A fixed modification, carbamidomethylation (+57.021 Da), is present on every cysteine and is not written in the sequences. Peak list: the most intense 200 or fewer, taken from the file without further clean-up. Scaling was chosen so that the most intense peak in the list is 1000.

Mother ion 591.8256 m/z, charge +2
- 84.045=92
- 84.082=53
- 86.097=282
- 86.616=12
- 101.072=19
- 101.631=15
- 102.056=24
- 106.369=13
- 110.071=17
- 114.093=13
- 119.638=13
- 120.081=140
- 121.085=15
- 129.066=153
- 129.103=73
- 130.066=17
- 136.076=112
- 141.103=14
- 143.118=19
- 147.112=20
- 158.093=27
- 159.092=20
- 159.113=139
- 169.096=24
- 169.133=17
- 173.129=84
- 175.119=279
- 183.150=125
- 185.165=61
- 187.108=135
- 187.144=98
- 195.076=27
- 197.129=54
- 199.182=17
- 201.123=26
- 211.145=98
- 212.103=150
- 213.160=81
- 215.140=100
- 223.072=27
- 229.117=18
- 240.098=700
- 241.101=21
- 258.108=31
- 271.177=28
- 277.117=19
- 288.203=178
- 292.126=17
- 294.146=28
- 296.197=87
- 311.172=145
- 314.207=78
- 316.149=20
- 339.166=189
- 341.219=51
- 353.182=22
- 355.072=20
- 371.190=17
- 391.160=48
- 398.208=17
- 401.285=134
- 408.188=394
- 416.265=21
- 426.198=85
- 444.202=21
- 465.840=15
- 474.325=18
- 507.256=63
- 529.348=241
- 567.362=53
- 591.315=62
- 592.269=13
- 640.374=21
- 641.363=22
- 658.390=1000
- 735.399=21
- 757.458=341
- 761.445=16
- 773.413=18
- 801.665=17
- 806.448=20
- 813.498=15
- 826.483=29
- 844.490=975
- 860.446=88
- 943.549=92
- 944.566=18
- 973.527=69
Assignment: (-17.03)-QQVSVEQILR [high, 99%]
Modifications: cyclisation to pyroglutamate on the N-terminus
Calculated monoisotopic mass: 1181.6404 Da
Precursor mass error: -3.2 ppm
Explained intensity: 72%
Backbone bonds with an ion: 8 of 9
From protein: Ysc84 actin-binding domain-containing protein (BJF96_g4041, A0A2J8C6X9)
Taxon: Verticillium dahliae
Stretches of unproven order: Q1-Q2
Fragment annotation:
84.045  a1
86.097  imm(L/I)
101.072  imm(Q)
102.056  imm(E)
158.093  y1-NH3
159.113  int(VS-CO)
169.096  int(VS-H2O)
175.119  y1
187.108  int(VS)
201.123  int(VE-CO)
212.103  a2
223.072  b2-NH3
229.117  int(VE)
240.098  b2
241.101  b2 M+1
258.108  int(EQ)
271.177  y2-NH3
288.203  y2
311.172  a3
316.149  int(SVE)
339.166  b3
353.182  int(EQI-H2O)
371.190  int(EQI)
401.285  y3
408.188  b4-H2O
426.198  b4
507.256  b5-H2O
529.348  y4
640.374  y5-H2O
641.363  y5-NH3
658.390  y5
757.458  y6
826.483  y7-H2O
844.490  y7
943.549  y8

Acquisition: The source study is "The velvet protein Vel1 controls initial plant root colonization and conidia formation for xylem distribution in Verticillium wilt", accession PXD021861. The sample was obtained from Verticillium dahliae JR2. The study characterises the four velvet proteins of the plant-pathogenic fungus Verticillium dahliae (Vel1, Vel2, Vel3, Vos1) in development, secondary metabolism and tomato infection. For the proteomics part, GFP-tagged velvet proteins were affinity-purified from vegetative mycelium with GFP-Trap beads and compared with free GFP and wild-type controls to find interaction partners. Sample details: strain: JR2; material: mycelium; medium: potato dextrose medium; time: 72 h growth; extract: GFP-Trap affinity pull-down. Proteins were subjected to digestion with trypsin. MS used: Q Exactive HF. Multiply charged fragments may be listed at their singly charged m/z, since the data were charge-deconvoluted.